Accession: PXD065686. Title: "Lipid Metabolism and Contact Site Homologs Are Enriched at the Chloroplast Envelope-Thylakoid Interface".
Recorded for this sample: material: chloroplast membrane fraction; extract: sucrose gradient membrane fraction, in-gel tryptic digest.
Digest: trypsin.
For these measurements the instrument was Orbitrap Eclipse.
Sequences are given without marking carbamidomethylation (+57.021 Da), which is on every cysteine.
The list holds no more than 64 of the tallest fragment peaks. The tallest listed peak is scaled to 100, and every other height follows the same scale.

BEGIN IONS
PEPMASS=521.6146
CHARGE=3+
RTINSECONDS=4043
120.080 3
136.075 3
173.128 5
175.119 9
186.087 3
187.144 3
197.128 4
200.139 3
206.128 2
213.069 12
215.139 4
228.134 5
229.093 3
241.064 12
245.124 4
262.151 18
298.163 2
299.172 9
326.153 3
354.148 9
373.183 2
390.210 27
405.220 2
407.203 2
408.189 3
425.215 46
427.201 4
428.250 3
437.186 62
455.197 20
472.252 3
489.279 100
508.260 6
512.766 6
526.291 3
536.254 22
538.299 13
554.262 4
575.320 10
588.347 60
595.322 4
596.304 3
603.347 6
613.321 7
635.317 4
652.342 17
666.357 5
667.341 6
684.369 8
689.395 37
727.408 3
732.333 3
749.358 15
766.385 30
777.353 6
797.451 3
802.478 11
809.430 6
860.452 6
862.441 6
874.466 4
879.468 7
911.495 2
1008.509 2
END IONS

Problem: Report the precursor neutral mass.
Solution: Computed: 1561.822 Da. Method: (m/z − 1.00728) × 3.

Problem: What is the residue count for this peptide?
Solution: The peptide is 14 residues long.

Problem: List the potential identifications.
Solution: IGQLNSAINNIYSR
Confidence: secure

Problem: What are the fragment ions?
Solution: 175.119 y1 +R | 262.151 y2 +S | 425.215 y3 +Y | 538.299 y4 +I | 652.342 y5 +N | 766.385 y6 +N | 879.468 y7 +I | 299.172 b3 +IGQ | 684.369 b7 | 797.451 b8 +I | 911.495 b9 +N | 245.124 y2-NH3 | 407.203 y3-H2O | 408.189 y3-NH3 | 635.317 y5-NH3 | 749.358 y6-NH3 | 862.441 y7-NH3 | 595.322 b6-H2O | 596.304 b6-NH3 | 666.357 b7-H2O | 667.341 b7-NH3 | 1008.509 b10-NH3 | 136.075 imm. Y
Probably mixed in: KGELFLGDVNTQLK (3+, m/z 521.29): 428.250 b4 | 575.320 b5 | 603.347 y5 | 860.452 b8 | 874.466 y8